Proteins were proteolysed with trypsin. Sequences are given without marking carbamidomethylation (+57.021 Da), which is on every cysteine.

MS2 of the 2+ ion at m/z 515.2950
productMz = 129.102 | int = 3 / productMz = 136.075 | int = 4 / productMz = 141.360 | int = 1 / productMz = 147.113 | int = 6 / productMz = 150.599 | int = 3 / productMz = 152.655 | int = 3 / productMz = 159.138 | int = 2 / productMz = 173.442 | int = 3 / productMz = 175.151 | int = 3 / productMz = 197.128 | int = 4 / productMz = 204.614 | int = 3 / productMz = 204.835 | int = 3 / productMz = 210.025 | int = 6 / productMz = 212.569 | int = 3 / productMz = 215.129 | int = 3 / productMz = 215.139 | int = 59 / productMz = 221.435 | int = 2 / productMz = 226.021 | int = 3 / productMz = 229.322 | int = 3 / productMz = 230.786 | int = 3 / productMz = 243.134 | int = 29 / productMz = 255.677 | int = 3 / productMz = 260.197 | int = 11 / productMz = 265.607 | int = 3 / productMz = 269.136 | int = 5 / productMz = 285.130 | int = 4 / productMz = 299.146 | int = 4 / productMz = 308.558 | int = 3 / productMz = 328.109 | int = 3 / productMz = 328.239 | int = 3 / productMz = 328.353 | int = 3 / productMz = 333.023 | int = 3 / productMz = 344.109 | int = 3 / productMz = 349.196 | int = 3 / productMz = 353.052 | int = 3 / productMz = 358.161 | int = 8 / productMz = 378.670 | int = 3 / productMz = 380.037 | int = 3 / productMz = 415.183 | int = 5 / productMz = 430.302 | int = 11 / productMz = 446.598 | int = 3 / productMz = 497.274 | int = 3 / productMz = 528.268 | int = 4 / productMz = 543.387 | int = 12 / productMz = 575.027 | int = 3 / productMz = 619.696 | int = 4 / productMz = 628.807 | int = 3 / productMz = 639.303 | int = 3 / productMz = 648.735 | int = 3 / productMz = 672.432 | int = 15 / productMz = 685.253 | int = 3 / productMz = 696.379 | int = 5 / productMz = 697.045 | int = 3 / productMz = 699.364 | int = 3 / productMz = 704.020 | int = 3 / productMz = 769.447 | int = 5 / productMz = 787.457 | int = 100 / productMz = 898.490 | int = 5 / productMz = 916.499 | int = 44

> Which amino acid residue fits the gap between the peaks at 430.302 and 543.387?
The spacing comes out at 113.085. That corresponds to leucine or isoleucine (L/I), residue mass 113.084.

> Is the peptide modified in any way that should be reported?
Nope.

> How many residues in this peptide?
Peptide length = 9 residues.

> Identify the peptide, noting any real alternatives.
LEDELGILK - 99%

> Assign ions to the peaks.
129.102 y1-H2O
147.113 y1
215.139 a2
243.134 b2
260.197 y2
358.161 b3
415.183 internal DELG
430.302 y4
543.387 y5
639.303 b6-H2O
672.432 y6
769.447 y7-H2O
787.457 y7
898.490 y8-H2O
916.499 y8

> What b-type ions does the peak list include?
b2 and b3.

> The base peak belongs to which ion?
The peak at m/z 787.457 is assigned to y7, which represents the last 7 residues (DELGILK), charge 1+.

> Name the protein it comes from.
Transcription elongation factor GreA (greA, A0A916NUV3), residues 28 to 36.

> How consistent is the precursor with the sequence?
With a calculated m/z of 515.2950, the error comes to +0.1 ppm.